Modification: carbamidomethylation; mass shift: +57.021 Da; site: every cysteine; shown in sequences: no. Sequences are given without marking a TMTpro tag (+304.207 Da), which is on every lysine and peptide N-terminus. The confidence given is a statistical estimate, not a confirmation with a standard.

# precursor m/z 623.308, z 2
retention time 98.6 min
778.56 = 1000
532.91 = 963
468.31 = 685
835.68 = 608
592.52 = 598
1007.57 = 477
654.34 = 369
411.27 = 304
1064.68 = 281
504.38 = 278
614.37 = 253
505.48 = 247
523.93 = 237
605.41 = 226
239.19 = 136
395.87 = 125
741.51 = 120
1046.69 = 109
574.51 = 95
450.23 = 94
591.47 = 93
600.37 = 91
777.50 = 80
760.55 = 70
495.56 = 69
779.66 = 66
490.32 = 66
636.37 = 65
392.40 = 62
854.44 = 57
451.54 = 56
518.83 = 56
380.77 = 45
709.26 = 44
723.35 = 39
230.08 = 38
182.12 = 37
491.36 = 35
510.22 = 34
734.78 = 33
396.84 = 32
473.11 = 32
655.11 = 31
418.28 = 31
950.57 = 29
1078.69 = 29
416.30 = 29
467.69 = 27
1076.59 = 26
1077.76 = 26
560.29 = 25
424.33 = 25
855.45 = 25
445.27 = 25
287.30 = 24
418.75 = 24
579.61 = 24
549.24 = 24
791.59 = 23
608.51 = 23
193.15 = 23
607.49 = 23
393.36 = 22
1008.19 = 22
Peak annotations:
- y1, 182.12
- y2, 239.19
- b1, 392.40
- y4, 411.27
- y5-H2O, 450.23
- y5, 468.31
- b2, 505.48
- b3-H2O, 574.51
- b3, 592.52
- p-H2O++, 614.37
- y6-H2O, 636.37
- y6, 654.34
- y7-H2O, 723.35
- y7, 741.51
- b4-H2O, 760.55
- b4, 778.56
- b4 isotope, 779.66
- b5, 835.68
- y8, 854.44
- y8 isotope, 855.45
- b6, 950.57
- b7, 1007.57
- b8-H2O, 1046.69
- b8, 1064.68
Proposed sequence: SLSWGDGGY
Posterior probability: 99%
Elemental formula: C50[13C]7H81N11[15N]2O18
Monoisotopic mass: 1244.5998 Da
Backbone bonds with an ion: 8 of 8
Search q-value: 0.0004
Protein match: Grifin (Grifin, Q9D1U0)
Protein positions: 136-144
Organism: Mus musculus
Order not shown by the fragments: none

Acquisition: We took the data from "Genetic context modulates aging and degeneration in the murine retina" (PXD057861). Organism(s): Mus musculus. Peptides were generated by digestion with trypsin. Spectra from Orbitrap Eclipse, fragmentation method CID. Fragment masses are of low resolution, good to about 0.5 m/z.